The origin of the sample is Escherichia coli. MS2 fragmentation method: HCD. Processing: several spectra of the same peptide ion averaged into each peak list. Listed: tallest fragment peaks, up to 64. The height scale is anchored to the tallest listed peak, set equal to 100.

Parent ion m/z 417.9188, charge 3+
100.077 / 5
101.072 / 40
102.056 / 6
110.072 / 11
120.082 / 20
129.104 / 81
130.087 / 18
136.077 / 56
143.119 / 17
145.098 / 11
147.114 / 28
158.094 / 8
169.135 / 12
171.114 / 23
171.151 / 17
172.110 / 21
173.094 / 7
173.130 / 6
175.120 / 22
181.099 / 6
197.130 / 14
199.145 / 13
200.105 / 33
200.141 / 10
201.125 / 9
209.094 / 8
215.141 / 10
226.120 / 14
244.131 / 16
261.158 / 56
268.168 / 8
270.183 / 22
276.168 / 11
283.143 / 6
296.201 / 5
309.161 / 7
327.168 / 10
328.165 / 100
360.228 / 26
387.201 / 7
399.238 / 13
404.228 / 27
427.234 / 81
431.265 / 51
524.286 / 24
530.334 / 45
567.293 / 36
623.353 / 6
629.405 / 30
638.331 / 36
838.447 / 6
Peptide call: [Carbamidomethyl]-AAQVPVVVAVNK
Match confidence: very strong, 99%
Formula: C56H98N16O16 | Calculated monoisotopic mass: 1250.7347 Da | Backbone bonds with an ion: 10 of 11 | Protein: Translation initiation factor IF-2 (infB, P0A705) | Protein positions: 488-499 | Taxon: Escherichia coli
Fragment annotation:
328.165 b3
129.104 y1-H2O
427.234 b4
261.158 y2
431.265 y4
530.334 y5
101.072 a1
200.105 b2
629.405 y6
147.114 y1
360.228 y3
524.286 b5
171.114 internal VA
270.183 internal VVA
172.110 a2
130.087 y1-NH3
143.119 internal VA-CO
171.151 internal VV-CO
244.131 y2-NH3
197.130 internal VP
399.238 a4
199.145 internal VV
169.135 internal VP-CO
623.353 b6
296.201 internal VPV